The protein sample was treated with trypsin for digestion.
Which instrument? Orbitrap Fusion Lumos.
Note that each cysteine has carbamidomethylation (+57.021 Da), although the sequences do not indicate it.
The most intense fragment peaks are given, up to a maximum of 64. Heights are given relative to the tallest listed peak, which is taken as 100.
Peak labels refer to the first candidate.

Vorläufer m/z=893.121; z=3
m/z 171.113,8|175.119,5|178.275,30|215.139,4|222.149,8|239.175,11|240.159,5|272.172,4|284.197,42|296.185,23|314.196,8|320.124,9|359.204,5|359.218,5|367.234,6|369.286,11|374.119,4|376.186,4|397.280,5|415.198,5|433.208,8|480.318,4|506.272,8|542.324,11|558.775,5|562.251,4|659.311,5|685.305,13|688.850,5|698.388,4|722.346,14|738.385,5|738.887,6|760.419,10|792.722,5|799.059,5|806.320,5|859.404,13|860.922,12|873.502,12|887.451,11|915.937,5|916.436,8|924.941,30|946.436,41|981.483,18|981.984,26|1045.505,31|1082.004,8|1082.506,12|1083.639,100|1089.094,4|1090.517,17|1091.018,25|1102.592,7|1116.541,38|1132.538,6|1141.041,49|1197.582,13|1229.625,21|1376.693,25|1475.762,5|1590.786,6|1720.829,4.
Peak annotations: 175.119: y1+ | 272.172: y2+ | 359.204: y3+ | 506.272: y4+ | 722.346: y6+ | 859.404: y7+ | 946.436: y8+ | 1045.505: y9+ | 1116.541: y10+ | 558.775: y10++ | 1229.625: y11+ | 1376.693: y12+ | 688.850: y12++ | 1475.762: y13+ | 738.385: y13++ | 1590.786: y14+ | 924.941: y16++ | 981.483: y17++ | 1090.517: y18++ | 1141.041: y19++ | 1197.582: y20++ | 171.113: b2+ | 284.197: b3+ | 397.280: b4+ | 915.937: y16-H2O++ | 916.436: y16-NH3++ | 1082.004: y18-NH3++ | 1132.538: y19-NH3++ | 480.318: b5-H2O+ | 698.388: b6-H2O+ | 369.286: a4+ | 887.451: precursor-NH3+++ | 215.139: internal-LT | 320.124: internal-TW(diox) | 374.119: internal-EED | 415.198: internal-LTW(diox)-H2O | 433.208: internal-LTW(diox) | 562.251: internal-TW(diox)IE | 738.887: y13++ 13C | 981.984: y17++ 13C | 1082.506: y18-NH3++ 13C | 1091.018: y18++ 13C
Putative IDs:
- LGLLTW(diox)IEEDVFLAVSHSEFSPR (0.90)
Chemical formula: C123H185N29O38
Calculated mass: 2676.3435 Da
Matched intensity: 66%
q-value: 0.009
Order taken from the database: L1-G2, S18-E19